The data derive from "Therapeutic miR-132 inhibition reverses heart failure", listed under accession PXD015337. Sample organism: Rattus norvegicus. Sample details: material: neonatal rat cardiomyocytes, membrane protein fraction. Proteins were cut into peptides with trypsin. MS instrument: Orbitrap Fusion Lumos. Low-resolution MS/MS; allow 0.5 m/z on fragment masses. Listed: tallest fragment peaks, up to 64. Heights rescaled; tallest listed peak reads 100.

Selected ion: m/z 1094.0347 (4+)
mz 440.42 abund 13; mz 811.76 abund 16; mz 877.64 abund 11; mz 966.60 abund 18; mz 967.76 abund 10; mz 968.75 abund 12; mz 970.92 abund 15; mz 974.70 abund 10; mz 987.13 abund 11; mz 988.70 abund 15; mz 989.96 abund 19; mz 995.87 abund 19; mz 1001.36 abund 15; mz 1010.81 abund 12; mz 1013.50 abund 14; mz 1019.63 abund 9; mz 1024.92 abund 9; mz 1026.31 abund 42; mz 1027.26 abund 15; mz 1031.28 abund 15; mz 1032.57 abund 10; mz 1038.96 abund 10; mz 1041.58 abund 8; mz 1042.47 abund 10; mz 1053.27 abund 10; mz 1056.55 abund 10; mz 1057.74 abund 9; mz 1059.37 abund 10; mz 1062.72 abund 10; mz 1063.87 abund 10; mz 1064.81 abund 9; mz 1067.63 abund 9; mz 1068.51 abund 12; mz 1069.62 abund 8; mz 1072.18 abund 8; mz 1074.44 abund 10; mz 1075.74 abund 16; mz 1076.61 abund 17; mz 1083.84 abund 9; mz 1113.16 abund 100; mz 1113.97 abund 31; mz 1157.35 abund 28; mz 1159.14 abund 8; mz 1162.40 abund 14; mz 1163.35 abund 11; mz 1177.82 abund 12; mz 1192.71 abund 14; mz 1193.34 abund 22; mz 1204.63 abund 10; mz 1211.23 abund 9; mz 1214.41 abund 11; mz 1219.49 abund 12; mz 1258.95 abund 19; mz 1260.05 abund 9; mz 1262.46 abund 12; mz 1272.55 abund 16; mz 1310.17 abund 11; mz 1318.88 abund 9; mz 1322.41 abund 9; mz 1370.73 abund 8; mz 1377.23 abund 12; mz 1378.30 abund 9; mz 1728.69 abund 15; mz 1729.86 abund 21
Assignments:
1370.73  y12
1026.31  y19^2
1083.84  y20^2 +D
1157.35  y21^2 +F
1192.71  y22^2 +A
1322.41  y24^2 +QM
440.42  b4
1162.40  b20^2
1013.50  y9-H2O
1031.28  b18^2 or y9
Best hit: LVLNRNPANYFAEVEQMAFDPSNMPPGIEPSPDKMLQGR
Confidence in the match: 0.90
Alternative assignments: nothing close
Intensity explained: 18% | Bonds covered: 7 of 38 | Observed mass: 4372.110 Da | Order not fixed by the main ion series: L1-N4, R5-E15, Q16-M17, P21-G27, I28-R39